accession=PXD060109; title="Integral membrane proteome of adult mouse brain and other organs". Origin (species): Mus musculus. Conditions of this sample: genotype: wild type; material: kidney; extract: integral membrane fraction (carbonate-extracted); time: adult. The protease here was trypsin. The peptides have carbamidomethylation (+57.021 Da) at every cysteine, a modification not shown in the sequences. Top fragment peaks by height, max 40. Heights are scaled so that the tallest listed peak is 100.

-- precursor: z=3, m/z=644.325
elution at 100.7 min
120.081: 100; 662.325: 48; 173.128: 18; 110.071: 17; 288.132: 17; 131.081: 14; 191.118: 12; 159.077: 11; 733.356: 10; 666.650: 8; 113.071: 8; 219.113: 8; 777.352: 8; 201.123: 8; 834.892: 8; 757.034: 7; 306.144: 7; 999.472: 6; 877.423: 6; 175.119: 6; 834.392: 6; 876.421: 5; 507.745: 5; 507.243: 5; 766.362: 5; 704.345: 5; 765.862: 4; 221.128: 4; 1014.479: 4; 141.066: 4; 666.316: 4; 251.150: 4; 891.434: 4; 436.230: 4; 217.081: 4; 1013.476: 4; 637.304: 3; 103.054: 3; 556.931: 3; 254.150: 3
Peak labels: y1 +R 175.119, y12++ 637.304, y7-NH3 704.345, imm H 110.071, imm F 120.081
Best candidate: AATVMLAAGWTHSSPAGFR (0.60)
Measured neutral mass: 1929.953 Da
Likely interfering peptide: GTFASLSELHCDKLHVDPENFR/4 at m/z 643.81, with b2 159.077, b3 306.144, y3 436.230, y5 662.325, y6 777.352, y7 876.421, y8 1013.476